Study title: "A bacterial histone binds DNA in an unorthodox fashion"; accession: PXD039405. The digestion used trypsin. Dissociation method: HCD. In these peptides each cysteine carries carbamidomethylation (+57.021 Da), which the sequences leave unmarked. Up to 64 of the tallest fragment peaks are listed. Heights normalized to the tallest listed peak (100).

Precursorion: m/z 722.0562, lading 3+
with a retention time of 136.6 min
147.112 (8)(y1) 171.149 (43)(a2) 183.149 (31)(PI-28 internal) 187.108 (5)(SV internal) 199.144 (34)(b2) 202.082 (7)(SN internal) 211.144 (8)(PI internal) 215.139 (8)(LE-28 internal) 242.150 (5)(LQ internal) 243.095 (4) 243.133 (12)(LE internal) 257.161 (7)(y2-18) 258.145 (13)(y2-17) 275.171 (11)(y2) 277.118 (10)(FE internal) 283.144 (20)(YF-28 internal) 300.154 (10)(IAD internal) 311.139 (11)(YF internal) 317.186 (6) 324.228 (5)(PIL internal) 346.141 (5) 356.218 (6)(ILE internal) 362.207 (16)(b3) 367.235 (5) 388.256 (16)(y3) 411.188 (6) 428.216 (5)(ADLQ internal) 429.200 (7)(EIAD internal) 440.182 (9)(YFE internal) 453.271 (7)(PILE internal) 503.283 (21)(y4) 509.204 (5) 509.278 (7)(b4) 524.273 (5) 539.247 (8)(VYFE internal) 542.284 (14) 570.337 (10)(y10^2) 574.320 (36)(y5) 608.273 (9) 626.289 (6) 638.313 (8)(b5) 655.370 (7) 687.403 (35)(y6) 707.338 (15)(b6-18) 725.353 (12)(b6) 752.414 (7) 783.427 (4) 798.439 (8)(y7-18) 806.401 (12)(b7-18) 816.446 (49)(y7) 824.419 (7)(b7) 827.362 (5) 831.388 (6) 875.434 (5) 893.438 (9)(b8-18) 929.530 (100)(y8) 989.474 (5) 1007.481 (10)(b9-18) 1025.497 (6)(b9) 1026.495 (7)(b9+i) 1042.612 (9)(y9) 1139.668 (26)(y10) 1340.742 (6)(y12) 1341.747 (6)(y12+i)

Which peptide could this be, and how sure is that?
1. VVYFESVSNPILEIADLQK (prob. 99%)

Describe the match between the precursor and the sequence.
Expected m/z 722.0561; deviation +0.2 ppm.

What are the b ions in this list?
b2, b3, b4, b5, b6, b7 and b9.